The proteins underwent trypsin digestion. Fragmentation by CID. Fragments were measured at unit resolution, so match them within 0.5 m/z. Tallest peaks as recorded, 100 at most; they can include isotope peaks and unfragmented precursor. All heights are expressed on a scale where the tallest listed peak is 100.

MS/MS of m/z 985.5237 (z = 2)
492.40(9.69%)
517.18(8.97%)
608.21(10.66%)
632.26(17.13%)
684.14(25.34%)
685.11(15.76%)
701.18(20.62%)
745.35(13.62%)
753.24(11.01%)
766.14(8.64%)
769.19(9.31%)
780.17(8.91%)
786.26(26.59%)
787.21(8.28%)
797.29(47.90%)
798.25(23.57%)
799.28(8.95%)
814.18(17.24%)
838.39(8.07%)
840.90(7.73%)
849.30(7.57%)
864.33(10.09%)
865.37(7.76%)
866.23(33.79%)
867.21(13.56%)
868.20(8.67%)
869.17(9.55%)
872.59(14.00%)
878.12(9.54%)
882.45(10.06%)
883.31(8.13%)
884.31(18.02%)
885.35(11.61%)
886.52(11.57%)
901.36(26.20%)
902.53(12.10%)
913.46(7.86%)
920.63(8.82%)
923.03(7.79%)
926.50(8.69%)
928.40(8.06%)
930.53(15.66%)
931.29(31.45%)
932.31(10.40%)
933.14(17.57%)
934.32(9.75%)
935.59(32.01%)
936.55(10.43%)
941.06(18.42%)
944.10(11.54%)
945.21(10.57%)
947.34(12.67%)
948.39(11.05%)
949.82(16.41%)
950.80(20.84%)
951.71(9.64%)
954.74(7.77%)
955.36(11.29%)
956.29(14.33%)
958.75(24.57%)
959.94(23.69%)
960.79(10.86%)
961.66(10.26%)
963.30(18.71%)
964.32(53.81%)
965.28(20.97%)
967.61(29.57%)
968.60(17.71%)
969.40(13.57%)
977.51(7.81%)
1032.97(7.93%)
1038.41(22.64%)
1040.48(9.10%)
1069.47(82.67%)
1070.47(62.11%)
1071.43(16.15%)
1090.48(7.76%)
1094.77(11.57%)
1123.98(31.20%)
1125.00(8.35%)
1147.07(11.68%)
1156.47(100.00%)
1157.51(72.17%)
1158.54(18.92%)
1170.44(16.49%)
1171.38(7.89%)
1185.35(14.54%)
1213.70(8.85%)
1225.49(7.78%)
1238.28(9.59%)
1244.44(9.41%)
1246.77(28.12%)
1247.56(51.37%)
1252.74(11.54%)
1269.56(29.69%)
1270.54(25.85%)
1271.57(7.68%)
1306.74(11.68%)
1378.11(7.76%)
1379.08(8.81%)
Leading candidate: (cam)-GMIDNLLSPNLIDGALTR
Confidence: very weak
Marked peaks: 1156.47 (y11); 1069.47 (y10); 1157.51 (y11 13C); 1070.47 (y10 13C); 797.29 (b7-NH3); 1269.56 (y12); 786.26 (a7); 901.36 (b8); 1270.54 (y12 13C); 684.14 (b6-NH3); 798.25 (b7-NH3 13C); 701.18 (b6); 884.31 (b8-NH3); 814.18 (b7); 632.26 (y6); 745.35 (y7); 902.53 (b8 13C); 885.35 (b8-NH3 13C); 955.36 (y9-NH3); 517.18 (y5); 928.40 (y17^2+); 1225.49 (b11)